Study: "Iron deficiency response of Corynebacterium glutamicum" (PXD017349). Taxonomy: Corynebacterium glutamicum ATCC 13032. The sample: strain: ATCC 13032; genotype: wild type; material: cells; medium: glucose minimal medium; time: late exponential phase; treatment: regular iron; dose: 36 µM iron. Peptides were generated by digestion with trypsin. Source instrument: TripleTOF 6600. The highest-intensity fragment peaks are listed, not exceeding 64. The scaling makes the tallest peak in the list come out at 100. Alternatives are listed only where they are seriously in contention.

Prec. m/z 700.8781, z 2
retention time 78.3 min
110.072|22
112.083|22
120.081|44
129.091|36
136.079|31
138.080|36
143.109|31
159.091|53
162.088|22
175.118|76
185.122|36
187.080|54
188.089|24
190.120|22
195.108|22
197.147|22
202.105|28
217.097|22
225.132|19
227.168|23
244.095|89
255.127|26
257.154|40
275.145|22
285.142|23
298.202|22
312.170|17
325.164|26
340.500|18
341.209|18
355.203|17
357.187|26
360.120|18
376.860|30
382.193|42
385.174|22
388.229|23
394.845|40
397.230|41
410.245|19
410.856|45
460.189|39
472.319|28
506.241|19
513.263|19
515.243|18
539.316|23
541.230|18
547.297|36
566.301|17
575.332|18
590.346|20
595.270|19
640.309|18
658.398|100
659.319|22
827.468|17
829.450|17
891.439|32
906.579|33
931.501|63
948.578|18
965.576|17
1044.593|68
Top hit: DAGILTGDWVVVR
Posterior probability: 99%
Formula: C63H101N17O19 | Explained intensity: 24% | From protein: LexA repressor (lexA, Q8NP86) | Location: 159-171 | Precursor neutral mass: 1399.742 Da | Order taken from the database: D1-G3, T6-D8
Marked peaks: 159.091 -> Imm-W | 175.118 -> y1 | 244.095 -> b3 | 472.319 -> y4 | 658.398 -> y5 | 931.501 -> y8 | 1044.593 -> y9